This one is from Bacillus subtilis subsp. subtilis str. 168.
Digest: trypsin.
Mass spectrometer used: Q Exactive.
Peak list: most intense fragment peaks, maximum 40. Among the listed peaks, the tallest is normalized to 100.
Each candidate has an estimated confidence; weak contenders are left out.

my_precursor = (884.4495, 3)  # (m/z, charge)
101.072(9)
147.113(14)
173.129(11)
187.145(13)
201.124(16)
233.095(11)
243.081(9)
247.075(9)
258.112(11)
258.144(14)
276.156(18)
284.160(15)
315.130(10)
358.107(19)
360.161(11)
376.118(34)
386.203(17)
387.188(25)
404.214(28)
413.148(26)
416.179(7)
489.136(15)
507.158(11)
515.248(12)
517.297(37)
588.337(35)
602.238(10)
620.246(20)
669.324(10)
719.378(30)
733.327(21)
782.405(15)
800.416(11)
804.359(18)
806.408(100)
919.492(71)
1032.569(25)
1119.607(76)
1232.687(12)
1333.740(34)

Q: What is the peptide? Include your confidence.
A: {"EMDMLLATGEQVTISLLSMALQEK": 0.99}

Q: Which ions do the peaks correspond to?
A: 806.41 y7; 1119.61 y10; 919.49 y8; 517.30 y4; 588.34 y5; 376.12 b3; 1333.74 y12; 719.38 y6; 404.21 y3; 1032.57 y9; 387.19 y3-NH3; 733.33 b6; 620.25 b5; 358.11 b3-H2O; 804.36 b7; 276.16 y2; 386.20 y3-H2O; 201.12 internal-VT; 258.14 y2-H2O; 147.11 y1; 1232.69 y11; 507.16 b4; 173.13 internal-VT-CO; 233.10 a2; 360.16 internal-DML; 315.13 internal-GEQ; 602.24 b5-H2O; 247.08 internal-MD; 101.07 imm Q; 243.08 b2-H2O; 416.18 internal-TGEQ

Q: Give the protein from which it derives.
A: Aspartokinase 2 (lysC, P08495), residues 65 to 88.

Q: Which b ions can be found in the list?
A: b3, b4, b5, b6 and b7.

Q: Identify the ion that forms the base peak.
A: For m/z 806.408, the assignment is y7: the last 7 residues (SMALQEK), charge 1+.

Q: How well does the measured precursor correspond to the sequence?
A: theoretical_mz=884.4495; error=0.0 ppm.